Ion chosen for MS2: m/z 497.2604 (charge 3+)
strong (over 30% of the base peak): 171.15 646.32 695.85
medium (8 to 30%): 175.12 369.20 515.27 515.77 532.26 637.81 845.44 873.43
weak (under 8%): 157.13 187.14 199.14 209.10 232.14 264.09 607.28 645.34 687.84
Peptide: VVFDRGGNLYHGR [0.75]; or VVFDRGGNIYHGR [0.20]
Measured neutral mass: 1488.759 Da
What each peak is for the first candidate: 175.12 = y1, 232.14 = y2, 369.20 = y3, 532.26 = y4, 645.34 = y5, 873.43 = y8, 515.27 = y9++, 646.32 = y11++, 695.85 = y12++, 199.14 = b2, 845.44 = b8, 637.81 = y11-NH3++, 171.15 = a2

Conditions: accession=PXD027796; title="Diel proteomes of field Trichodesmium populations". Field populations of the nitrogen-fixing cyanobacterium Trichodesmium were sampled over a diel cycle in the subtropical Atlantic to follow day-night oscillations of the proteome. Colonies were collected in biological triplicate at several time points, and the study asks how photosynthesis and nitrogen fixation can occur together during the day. Hand-picked colonies rinsed in filtered seawater, collected on 0.2 µm filters and flash frozen; SDS protein extraction, tube-gel trypsin digestion; 4 h C18 nanoLC gradient on a Q Exactive HF, MS1 m/z 380-1280, data-dependent acquisition. Digestion was done with trypsin. MS instrument: Q Exactive HF.